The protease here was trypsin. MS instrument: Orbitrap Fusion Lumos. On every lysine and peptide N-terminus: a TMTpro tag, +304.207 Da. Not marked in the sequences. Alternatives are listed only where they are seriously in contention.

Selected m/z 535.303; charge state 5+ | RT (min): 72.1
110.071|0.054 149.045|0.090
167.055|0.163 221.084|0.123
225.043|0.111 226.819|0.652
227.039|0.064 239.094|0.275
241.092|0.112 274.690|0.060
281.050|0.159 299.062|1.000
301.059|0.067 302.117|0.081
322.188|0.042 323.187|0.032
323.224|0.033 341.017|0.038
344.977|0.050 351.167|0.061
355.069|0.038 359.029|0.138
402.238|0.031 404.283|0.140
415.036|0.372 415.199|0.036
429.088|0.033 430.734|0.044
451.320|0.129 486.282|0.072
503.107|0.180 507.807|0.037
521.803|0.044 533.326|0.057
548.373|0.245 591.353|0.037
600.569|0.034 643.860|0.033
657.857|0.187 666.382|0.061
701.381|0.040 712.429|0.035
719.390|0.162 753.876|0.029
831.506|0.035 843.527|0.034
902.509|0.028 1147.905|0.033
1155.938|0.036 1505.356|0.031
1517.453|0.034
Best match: RAEAAPAATGGGIPGM(ox)LPWPK
Estimated probability: 90%
Formula: C108[13C]14H196N28[15N]4O32S
Theoretical neutral mass: 2671.4765 Da
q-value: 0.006
Stretches of unproven order: R1-A5, P6-A7, T9-G12, I13-L17, P18-W19
Assigned peaks: y(2)^2 274.690; b(5)^2 402.238; y(1) 451.320; b(7)^2 486.282; b(8)^2 521.803; y(2) 548.373; b(12)^2 657.857; y(4) 831.506